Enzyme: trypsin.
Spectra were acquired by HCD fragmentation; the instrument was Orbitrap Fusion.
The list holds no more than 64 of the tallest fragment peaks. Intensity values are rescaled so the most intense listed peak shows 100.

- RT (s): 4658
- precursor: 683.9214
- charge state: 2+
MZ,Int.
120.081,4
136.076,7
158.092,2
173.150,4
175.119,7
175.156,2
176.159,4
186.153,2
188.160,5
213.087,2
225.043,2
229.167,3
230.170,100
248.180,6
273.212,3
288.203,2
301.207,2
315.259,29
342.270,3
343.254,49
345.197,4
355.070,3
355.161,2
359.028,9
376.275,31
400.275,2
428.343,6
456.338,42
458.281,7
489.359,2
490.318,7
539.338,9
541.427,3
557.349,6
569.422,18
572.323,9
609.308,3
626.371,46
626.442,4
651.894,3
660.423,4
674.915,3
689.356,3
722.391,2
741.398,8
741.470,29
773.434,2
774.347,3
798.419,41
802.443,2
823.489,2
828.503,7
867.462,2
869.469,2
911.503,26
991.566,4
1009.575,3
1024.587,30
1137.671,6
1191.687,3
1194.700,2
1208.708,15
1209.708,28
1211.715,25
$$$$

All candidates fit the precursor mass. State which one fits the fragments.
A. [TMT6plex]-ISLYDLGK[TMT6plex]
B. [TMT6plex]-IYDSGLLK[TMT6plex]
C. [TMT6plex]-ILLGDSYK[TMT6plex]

C, namely [TMT6plex]-ILLGDSYK[TMT6plex].

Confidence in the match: firm
Assignments: 136.076: immonium Y | 230.170: tag ion | 315.259: a1 | 343.254: b1 | 376.275: y1 | 428.343: a2 | 456.338: b2 | 539.338: y2 | 541.427: a3 | 569.422: b3 | 626.371: y3 | 626.442: b4 | 674.915: precursor-H2O++ | 741.398: y4 | 741.470: b5 | 798.419: y5 | 828.503: b6 | 911.503: y6 | 991.566: b7 | 1024.587: y7